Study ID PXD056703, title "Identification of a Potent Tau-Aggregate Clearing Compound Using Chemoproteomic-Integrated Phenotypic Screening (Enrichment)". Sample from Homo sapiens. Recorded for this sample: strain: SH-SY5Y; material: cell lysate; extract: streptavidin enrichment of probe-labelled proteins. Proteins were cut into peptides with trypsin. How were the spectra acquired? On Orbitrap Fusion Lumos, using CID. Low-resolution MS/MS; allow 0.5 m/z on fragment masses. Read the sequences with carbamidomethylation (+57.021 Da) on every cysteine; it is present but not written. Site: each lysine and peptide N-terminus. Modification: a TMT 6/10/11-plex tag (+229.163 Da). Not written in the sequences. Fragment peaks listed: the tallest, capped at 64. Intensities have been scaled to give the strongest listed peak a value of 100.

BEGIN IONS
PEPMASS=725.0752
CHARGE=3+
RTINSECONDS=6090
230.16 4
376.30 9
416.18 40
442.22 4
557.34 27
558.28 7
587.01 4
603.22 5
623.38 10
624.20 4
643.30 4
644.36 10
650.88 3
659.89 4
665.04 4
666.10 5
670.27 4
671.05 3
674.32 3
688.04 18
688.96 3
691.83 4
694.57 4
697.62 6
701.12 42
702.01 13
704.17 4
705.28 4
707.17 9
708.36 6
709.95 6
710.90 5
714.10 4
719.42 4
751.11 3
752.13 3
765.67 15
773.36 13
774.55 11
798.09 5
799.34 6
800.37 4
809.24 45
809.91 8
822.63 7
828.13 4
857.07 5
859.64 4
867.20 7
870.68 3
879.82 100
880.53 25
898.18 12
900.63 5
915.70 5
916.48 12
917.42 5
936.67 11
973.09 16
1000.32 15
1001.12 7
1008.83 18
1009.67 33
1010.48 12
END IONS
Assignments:
416.18: y3 +LQR
644.36: y5 +LD
773.36: y6 +E
623.38: y8(2+) +KD
688.04: y9(2+) +E
809.24: y11(2+) +IE
916.48: y13(2+) +VD
442.22: b2 +LV
557.34: b3 +D
670.27: b4 +I
799.34: b5 +E
701.12: b8(2+) +EKD
765.67: b9(2+) +E
879.82: b11(2+) +LD
1000.32: b13(2+) +LQ
558.28: b3+i
800.37: b5+i
Candidates, best first:
1) LVDIEEKDELDLQR 0.99
Modifications: only the fixed ones; Calculated monoisotopic mass: 2172.2044 Da; Intensity explained: 53%; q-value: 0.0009; Order not fixed by the main ion series: K7-D8, L10-D11, L12-Q13